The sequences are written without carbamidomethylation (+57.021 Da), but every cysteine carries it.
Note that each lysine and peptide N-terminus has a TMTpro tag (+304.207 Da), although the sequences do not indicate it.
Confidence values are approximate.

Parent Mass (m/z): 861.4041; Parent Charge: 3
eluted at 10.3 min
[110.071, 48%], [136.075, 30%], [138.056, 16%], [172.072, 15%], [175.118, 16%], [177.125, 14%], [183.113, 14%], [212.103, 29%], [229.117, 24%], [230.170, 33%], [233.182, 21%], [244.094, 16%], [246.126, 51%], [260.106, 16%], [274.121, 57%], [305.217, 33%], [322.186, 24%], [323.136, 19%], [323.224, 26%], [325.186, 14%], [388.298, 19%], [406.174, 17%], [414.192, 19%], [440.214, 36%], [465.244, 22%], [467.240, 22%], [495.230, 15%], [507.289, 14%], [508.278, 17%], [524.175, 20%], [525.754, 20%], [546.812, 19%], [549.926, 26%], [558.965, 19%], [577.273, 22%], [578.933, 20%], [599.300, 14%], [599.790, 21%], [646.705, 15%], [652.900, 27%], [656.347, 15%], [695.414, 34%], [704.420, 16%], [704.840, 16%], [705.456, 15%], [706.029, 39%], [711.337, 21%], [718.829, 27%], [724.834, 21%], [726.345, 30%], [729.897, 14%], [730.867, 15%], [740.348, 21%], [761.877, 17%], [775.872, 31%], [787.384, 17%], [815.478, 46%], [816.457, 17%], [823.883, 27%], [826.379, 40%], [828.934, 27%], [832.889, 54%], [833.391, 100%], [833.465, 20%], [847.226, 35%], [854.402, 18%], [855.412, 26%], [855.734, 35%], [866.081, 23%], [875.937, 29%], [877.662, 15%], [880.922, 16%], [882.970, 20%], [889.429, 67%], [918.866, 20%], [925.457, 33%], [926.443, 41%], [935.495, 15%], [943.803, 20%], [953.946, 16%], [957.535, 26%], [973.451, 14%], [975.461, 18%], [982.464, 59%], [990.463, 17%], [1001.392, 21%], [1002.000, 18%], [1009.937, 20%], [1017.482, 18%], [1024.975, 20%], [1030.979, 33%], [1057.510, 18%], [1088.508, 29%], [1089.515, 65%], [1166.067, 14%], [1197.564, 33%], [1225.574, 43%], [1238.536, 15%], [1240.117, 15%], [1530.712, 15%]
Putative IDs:
- CETMVYHPNIDLEGNVCLN 0.99
Monoisotopic mass: 2581.1936 Da; Matched intensity: 31%; Organism: Homo sapiens; Neutral mass: 2581.190 Da; Specificity: one end was not made by the enzyme
Labelled peaks: b11++ isotope (833.391) | b12++ (889.429) | b14++ (982.464) | b11++ (832.889) | imm. H (110.071) | b7 (1225.574) | b4 (826.379) | internal PNID (440.214) | precursor-NH3+++ (855.734) | a7 (1197.564) | b15-NH3++ (1030.979) | imm. Y (136.075) | b6 (1088.508) | b9++ (718.829) | b11-H2O++ (823.883) | y2-NH3 (229.117) | b1 (465.244) | y3 (406.174) | b12-NH3++ (880.922) | b13++ (953.946) | internal TMVY (495.230) | b14-H2O++ (973.451) | internal PNI (325.186)

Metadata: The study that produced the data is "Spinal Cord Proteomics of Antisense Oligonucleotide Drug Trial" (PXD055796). Sample species: Homo sapiens. The sample: run type: fraction series; material: spinal cord tissue; extract: high-pH reversed-phase peptide fraction; fraction: 62. Digestion of the proteins employed trypsin. Acquisition details: instrument Orbitrap Astral, fragmentation HCD.